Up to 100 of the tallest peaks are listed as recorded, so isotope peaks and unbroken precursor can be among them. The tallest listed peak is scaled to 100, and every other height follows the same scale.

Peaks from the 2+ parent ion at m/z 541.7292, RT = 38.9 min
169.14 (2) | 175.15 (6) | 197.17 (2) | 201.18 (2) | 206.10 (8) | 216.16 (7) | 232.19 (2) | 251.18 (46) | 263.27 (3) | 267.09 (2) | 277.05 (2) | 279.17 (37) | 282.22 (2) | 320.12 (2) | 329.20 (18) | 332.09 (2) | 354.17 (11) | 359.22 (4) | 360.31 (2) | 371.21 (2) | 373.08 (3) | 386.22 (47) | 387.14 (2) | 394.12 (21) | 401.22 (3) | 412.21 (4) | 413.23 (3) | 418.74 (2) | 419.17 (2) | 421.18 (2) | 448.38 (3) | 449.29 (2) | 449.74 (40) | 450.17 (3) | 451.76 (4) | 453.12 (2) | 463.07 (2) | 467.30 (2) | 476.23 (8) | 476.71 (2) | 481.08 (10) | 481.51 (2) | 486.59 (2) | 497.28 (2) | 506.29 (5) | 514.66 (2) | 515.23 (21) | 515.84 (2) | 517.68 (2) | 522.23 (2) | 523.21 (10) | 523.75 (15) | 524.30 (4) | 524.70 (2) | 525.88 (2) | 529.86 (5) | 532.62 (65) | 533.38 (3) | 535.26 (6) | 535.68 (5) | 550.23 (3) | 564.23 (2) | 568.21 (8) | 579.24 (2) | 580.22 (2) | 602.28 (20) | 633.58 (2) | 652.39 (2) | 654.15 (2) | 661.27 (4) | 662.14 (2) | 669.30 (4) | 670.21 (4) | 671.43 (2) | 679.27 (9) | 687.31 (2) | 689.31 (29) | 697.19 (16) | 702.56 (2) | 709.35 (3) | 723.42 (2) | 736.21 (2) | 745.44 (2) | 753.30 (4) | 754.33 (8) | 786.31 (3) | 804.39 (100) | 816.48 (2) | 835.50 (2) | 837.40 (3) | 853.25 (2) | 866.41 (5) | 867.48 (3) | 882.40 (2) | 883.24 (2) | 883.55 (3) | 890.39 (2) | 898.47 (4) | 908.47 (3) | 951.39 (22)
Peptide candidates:
1) MFDSSEGPGR - confident, 99%
PTMs: none
Calculated monoisotopic mass: 1081.4499 Da
Matched intensity: 66%
Backbone bonds with an ion: 9 of 9
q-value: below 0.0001
Species: Prymnesium parvum
Observed mass: 1081.444 Da
Order not shown by the fragments: none
Annotation: 804.39 [y8] | 532.62 [precursor-H2O++] | 386.22 [y4] | 251.18 [a2] | 279.17 [b2] | 689.31 [y7] | 951.39 [y9] | 394.12 [b3] | 515.23 [y5] | 602.28 [y6] | 329.20 [y3] | 697.19 [b6] | 481.08 [b4] | 679.27 [b6-H2O] | 754.33 [b7] | 568.21 [b5] | 476.23 [y9++] | 175.15 [y1] | 669.30 [a6] | 786.31 [y8-H2O] | 550.23 [b5-H2O] | 908.47 [b9] | 387.14 [y4 M+1] | 463.07 [b4-H2O] | 232.19 [y2]

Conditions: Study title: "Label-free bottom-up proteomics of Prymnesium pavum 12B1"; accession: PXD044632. organism=Prymnesium parvum. Sample conditions: strain: 12B1; material: lyophilized cell pellet; extract: tryptic peptides (urea/SDS lysate). Protease for the digest: trypsin. Instrument: Orbitrap Fusion; fragmentation: CID. The fragment scans are low resolution (about ±0.5 m/z).